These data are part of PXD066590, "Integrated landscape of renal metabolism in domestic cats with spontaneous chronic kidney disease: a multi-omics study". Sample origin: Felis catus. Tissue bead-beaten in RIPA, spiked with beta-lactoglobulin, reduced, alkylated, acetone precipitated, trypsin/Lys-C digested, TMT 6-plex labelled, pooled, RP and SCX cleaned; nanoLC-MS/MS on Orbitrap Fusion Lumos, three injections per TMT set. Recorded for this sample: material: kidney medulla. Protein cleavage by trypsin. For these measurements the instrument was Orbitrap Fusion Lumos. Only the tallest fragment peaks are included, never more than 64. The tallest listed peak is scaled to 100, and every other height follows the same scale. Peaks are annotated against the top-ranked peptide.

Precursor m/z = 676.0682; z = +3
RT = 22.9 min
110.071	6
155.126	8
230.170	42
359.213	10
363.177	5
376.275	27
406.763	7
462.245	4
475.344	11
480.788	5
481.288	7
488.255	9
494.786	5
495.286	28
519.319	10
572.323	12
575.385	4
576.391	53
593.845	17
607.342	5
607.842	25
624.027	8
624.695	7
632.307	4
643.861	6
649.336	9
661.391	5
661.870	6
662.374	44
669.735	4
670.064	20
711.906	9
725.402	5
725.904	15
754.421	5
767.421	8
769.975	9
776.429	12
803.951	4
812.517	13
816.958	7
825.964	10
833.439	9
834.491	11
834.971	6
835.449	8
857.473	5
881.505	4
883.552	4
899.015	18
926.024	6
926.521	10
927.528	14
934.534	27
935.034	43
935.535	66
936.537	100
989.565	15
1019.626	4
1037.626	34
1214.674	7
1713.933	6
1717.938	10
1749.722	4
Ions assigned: y_1 +K[TMT6plex] at 376.275 | y_2 +V at 475.344 | y_3 +T at 576.391 | y_5 +HV at 812.517 | y_5^2+ at 406.763 | y_6 +A at 883.552 | y_8 +PG at 1037.626 | y_8^2+ at 519.319 | y_11^2+ +SGK[TMT6plex] at 769.975 | y_12^2+ +E at 834.491 | b_1 +[TMT6plex]-E at 359.213 | b_2 +E at 488.255 | b_4 +SG at 632.307 | b_5 +K[TMT6plex] at 989.565 | b_5^2+ at 495.286 | b_7^2+ +PG at 572.323 | b_8 +A at 1214.674 | b_8^2+ at 607.842 | b_10^2+ +HV at 725.904 | b_11^2+ +T at 776.429 | b_12^2+ +V at 825.964 | y_8-H2O at 1019.626 | b_11-H2O^2+ at 767.421 | b_12-H2O^2+ at 816.958 | prec-H2O^3+ at 670.064 | internal-PGAH at 363.177 | internal-PGAHV at 462.245 | H immonium at 110.071 | intact tag at 230.170
Ranked matches:
#1 [TMT6plex]-EESGK[TMT6plex]PGAHVTVK[TMT6plex] (99%)
PTMs: a TMT 6/10/11-plex tag on the N-terminus, a TMT 6/10/11-plex tag on K5 and a TMT 6/10/11-plex tag on K13 | Formula: C81[13C]12H155N20[15N]3O26 | Calculated mass: 2025.1827 Da | Error: +0.0 ppm | Explained intensity: 46% | Bonds covered: 9 of 12 | Protein match: Heterogeneous nuclear ribonucleoproteins A2/B1 (HNRNPA2B1, A0ABI7XMH4) | Taxon: Felis catus | Measured neutral mass: 2025.183 Da